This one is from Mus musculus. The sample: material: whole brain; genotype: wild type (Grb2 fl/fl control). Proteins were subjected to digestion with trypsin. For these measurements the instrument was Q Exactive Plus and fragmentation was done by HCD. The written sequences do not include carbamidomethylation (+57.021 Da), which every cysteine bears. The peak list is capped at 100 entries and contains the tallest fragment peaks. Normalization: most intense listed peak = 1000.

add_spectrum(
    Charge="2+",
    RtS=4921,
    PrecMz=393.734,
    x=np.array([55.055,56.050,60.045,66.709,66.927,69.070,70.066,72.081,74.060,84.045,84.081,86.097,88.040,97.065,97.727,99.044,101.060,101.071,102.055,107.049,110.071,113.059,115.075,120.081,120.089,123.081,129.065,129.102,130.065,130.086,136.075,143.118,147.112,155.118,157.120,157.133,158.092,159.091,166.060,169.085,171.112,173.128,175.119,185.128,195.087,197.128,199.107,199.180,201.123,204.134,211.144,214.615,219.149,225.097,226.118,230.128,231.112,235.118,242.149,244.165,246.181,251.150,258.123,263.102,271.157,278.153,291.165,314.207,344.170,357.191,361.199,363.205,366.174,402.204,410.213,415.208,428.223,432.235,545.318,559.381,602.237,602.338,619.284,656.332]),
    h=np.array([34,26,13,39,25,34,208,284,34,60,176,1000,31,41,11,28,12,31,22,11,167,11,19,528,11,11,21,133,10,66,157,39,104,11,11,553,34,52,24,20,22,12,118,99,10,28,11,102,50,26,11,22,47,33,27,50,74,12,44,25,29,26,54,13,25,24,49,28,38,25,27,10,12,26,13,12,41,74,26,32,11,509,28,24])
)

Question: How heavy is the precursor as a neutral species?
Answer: It comes to 785.453 Da, via (m/z − 1.00728) × 2.

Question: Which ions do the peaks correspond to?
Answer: 175.119 (y1 +R) | 361.199 (y2 +W) | 432.235 (y3 +A) | 545.318 (y4 +L) | 602.338 (y5 +G) | 185.128 (b2 +AI) | 242.149 (b3 +G) | 158.092 (y1-NH3) | 344.170 (y2-NH3) | 415.208 (y3-NH3) | 157.133 (a2) | 143.118 (int(IG-CO)) | 171.112 (int(IG)) | 230.128 (int(AW-CO)) | 258.123 (int(AW)) | 86.097 (imm(L/I)) | 159.091 (imm(W))

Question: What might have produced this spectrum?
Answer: AIGLAWR
Confidence in the match: 0.99

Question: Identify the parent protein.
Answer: Receptor-type tyrosine-protein phosphatase eta (Ptprj, Q64455), residues 371 to 377.

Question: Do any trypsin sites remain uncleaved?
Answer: It has none.